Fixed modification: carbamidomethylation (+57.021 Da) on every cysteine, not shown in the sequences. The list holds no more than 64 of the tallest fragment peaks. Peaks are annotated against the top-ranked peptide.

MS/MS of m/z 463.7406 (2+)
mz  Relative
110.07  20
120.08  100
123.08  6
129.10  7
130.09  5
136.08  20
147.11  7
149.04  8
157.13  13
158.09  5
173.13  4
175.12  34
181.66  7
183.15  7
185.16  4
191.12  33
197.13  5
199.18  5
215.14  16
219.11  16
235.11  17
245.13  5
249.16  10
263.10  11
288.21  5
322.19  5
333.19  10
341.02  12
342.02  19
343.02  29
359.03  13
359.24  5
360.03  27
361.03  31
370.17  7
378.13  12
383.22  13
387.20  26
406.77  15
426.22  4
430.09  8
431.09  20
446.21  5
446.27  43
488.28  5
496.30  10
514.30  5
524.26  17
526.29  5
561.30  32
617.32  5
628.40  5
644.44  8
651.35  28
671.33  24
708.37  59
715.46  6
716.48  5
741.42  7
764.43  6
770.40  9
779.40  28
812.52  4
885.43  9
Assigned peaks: 175.12 (y1 +R), 333.19 (y3 +AS), 446.27 (y4 +L), 561.30 (y5 +D), 708.37 (y6 +F), 779.40 (y7 +A), 219.11 (b2 +FA), 158.09 (y1-NH3), 245.13 (y2-NH3), 191.12 (a2), 120.08 (immonium F)
Call: FAFDLASR
Match confidence: 99%
Mods: none
Precursor error: +0.9 ppm
Explained intensity: 38%
Bond coverage: 6 of 7
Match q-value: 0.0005
Source protein: Putative fatty-acid--CoA ligase fadD25 (fadD25, P9WQ45)
Position in protein: 275-282
Taxon: Mycobacterium tuberculosis
Observed mass: 925.467 Da
Stretches of unproven order: A6-S7

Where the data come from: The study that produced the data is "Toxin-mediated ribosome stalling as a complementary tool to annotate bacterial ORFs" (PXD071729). Species of origin: Mycobacterium tuberculosis H37Rv. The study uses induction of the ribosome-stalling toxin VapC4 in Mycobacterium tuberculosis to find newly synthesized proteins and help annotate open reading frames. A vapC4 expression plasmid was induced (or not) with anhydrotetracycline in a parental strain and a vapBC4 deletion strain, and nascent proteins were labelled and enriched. Digestion protease: trypsin. Instrument for these spectra: Orbitrap Eclipse.